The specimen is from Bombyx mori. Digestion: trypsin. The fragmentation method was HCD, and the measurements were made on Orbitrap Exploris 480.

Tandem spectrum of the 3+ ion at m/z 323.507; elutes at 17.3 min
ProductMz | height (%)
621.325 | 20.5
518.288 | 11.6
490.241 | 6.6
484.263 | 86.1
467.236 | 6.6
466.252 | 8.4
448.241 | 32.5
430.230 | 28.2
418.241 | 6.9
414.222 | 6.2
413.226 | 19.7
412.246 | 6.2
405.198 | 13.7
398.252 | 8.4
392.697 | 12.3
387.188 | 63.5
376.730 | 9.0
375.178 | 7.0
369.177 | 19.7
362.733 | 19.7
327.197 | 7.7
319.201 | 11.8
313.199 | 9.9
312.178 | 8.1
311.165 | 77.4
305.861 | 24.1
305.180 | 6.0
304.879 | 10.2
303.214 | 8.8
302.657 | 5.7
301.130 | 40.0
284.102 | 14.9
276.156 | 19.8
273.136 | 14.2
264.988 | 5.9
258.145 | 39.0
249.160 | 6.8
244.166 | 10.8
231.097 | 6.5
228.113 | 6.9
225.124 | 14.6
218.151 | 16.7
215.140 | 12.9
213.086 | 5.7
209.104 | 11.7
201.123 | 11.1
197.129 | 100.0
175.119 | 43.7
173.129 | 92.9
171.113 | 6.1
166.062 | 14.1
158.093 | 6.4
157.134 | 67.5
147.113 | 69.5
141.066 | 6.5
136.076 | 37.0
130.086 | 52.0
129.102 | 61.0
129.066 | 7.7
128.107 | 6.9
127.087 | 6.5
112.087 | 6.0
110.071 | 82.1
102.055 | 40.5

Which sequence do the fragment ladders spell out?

The precursor, m/z 323.507 with charge state 3+, has neutral mass 967.499 Da.

y ladder, read from the C-terminal end, beginning with water plus a proton (19.018):
y1 175.119: +156.101 = R
y2 312.178: +137.059 = H
y3 413.226: +101.048 = T
y4 484.263: +71.037 = A
y5 621.325: +137.062 = H
Going from the last y ion to the whole peptide (MH+): 347.18 = a gap, not read here

What the steps support is [347.18 Da]HATHR; they leave the rest open.

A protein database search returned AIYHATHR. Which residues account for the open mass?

- AIY: calculated 347.185, observed 347.18
Whole peptide: calculated 967.499 Da, measured 967.499.

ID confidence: high, 99%
Assignments: {"110.07": "H immonium", "112.09": "R-NH3 immonium", "136.08": "Y immonium", "157.13": "a2", "158.09": "y1-NH3", "175.12": "y1", "311.17": "y5^2", "312.18": "y2", "392.70": "y6^2", "413.23": "y3", "466.25": "y4-H2O", "467.24": "b4-H2O", "484.26": "y4", "621.33": "y5"}